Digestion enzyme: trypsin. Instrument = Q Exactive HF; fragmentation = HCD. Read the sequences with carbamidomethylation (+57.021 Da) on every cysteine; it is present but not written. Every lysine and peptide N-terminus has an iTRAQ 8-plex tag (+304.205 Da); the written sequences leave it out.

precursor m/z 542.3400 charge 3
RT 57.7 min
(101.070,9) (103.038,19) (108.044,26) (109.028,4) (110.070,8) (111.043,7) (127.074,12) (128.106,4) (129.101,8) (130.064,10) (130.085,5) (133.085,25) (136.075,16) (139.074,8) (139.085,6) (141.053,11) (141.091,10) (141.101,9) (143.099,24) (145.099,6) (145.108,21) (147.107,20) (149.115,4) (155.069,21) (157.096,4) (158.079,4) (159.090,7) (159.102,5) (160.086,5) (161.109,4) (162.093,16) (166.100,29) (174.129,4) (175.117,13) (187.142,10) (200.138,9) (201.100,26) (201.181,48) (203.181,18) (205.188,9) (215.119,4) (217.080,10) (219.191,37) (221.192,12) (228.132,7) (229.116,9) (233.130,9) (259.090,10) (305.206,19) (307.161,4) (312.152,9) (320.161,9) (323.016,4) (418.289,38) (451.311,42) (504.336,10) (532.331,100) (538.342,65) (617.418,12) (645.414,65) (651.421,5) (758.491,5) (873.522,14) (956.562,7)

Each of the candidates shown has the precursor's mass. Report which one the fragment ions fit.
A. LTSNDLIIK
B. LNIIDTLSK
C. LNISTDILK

LNIIDTLSK, labeled B. Ion matches (b and y): 2 for A, 7 for B and 4 for C.

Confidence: firm
Interpreted peaks:
mz,ion
305.206,whole tag
418.289,b1
451.311,y1
504.336,a2
532.331,b2
538.342,y2
617.418,a3
645.414,b3
651.421,y3
758.491,b4
873.522,b5
956.562,b6-H2O